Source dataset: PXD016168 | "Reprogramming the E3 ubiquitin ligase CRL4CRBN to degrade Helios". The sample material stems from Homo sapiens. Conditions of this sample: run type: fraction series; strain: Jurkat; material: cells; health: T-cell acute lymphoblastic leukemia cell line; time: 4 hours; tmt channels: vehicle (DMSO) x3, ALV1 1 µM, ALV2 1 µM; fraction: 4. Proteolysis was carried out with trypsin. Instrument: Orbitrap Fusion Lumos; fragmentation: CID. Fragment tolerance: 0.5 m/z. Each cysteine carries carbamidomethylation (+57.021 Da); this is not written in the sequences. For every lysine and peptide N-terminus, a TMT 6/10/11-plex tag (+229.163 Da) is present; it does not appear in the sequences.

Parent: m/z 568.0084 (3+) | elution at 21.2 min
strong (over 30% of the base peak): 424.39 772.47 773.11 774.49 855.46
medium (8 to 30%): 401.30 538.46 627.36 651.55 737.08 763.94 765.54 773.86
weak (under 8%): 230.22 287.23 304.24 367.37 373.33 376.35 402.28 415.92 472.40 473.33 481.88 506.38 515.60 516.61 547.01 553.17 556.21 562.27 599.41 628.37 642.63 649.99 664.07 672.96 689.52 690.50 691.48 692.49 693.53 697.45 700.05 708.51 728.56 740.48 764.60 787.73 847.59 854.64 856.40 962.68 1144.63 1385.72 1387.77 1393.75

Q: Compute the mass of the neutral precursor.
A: Mass (neutral) 1701.003 Da, computed as (m/z − 1.00728) × 3.

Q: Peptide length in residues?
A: Number of residues: 9.

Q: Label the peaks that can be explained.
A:
287.23: b1
367.37: y2²⁺
373.33: a2
376.35: y1
401.30: b2
402.28: b2 isotope
424.39: y3²⁺
481.88: y4²⁺
538.46: y5²⁺
562.27: precursor-H2O³⁺
627.36: b4
628.37: b4 isotope
651.55: y7²⁺
664.07: b8²⁺
708.51: y8²⁺
740.48: b5
855.46: b6
856.40: b6 isotope
962.68: y4

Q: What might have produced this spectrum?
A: GNPEIDNKK - very high